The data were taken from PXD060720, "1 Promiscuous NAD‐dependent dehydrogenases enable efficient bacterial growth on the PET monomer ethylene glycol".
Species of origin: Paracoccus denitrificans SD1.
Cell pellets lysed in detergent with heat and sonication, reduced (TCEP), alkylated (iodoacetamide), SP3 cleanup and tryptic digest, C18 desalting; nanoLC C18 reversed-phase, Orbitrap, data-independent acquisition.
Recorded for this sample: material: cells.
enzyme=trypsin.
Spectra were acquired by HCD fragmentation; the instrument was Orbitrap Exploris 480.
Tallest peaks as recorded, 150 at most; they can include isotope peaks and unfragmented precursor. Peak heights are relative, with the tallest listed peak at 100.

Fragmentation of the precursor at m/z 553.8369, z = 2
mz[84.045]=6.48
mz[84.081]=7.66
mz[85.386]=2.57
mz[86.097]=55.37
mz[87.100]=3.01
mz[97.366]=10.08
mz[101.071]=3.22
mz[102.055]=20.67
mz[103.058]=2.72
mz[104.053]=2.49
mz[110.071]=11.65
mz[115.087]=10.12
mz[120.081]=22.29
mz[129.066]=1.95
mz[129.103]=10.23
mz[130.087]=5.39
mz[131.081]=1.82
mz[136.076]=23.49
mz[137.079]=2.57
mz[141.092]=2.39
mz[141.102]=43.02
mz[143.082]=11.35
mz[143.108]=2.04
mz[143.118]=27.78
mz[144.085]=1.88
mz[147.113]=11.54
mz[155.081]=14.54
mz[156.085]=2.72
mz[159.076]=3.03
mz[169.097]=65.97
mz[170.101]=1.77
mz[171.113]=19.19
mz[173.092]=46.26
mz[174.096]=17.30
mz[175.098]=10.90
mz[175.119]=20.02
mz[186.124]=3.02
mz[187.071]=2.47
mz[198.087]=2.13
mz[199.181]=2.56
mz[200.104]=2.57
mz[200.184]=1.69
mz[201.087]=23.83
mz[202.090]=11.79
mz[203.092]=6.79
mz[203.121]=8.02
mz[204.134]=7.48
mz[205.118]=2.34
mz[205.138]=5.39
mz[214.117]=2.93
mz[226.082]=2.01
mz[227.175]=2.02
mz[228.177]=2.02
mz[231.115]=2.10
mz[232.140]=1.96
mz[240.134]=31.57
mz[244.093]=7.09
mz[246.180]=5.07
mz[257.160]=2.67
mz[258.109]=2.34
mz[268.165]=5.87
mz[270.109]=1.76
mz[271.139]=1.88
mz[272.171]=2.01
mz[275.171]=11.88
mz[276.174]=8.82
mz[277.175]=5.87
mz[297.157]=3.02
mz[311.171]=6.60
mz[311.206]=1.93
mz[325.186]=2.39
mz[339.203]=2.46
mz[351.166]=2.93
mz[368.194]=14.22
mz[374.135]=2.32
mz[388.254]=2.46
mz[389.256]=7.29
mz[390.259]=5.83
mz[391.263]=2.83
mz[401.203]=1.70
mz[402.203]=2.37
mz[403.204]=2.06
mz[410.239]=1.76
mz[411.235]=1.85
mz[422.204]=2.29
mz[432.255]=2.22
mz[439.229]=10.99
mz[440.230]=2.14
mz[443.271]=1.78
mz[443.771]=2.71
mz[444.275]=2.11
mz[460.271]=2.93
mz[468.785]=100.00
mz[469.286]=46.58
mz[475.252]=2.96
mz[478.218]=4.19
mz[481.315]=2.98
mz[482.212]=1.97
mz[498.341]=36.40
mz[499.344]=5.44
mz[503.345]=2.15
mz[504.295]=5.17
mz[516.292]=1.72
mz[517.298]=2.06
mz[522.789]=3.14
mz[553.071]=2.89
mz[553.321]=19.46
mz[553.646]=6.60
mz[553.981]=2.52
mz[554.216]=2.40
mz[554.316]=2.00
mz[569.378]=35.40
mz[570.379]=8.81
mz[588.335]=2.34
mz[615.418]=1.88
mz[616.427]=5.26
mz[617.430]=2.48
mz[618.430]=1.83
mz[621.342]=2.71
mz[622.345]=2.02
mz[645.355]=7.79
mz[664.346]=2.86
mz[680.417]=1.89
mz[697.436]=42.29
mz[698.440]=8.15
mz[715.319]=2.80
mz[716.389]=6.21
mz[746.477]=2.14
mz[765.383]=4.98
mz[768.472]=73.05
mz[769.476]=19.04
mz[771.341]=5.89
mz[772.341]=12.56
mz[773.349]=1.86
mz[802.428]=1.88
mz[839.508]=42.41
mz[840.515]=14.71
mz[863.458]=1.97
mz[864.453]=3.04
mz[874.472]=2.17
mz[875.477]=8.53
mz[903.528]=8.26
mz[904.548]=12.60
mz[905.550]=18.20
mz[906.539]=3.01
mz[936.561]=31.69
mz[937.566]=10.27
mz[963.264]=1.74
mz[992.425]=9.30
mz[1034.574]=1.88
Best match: VAPAAQAPLLR (prob. 99%)
Modifications: none
Formula: C50H87N15O13
Theoretical neutral mass: 1105.6608 Da
Error: -1.4 ppm
Explained intensity: 58%
Bond coverage: 7 of 10
Protein's organism: Paracoccus denitrificans
Residues whose order the peaks leave open: V1-A2, P8-L10
Interpreted peaks: y1 at 175.119 | y4 at 498.341 | y5 at 569.378 | y6 at 697.436 | y7 at 768.472 | y8 at 839.508 | y9 at 936.561 | y9++ at 468.785 | b2 at 171.113 | b3 at 268.165 | b4 at 339.203 | b5 at 410.239 | y4-NH3 at 481.315 | y9-NH3++ at 460.271 | a2 at 143.118 | a4 at 311.206 | internal AA-CO at 115.087 | internal AP-CO at 141.102 | internal AA at 143.082 | internal AP at 169.097 | internal LL-CO at 199.181 | internal AQ at 200.104 | internal LL at 227.175 | internal APA at 240.134 | internal AAQ at 271.139 | internal QAP at 297.157 | internal APAA at 311.171 | internal PAAQ at 368.194 | internal PAAQA at 439.229 | immonium Q-NH3 at 84.045 | immonium L/I at 86.097 | immonium Q at 101.071 | immonium L/I M+1 at 87.100 | internal AA M+1 at 144.085 | internal AP M+1 at 170.101 | internal PAAQA M+1 at 440.230 | y9++ M+1 at 469.286 | y4 M+1 at 499.344 | y5 M+1 at 570.379 | y6 M+1 at 698.440 | y7 M+1 at 769.476 | y8 M+1 at 840.515 | y9 M+1 at 937.566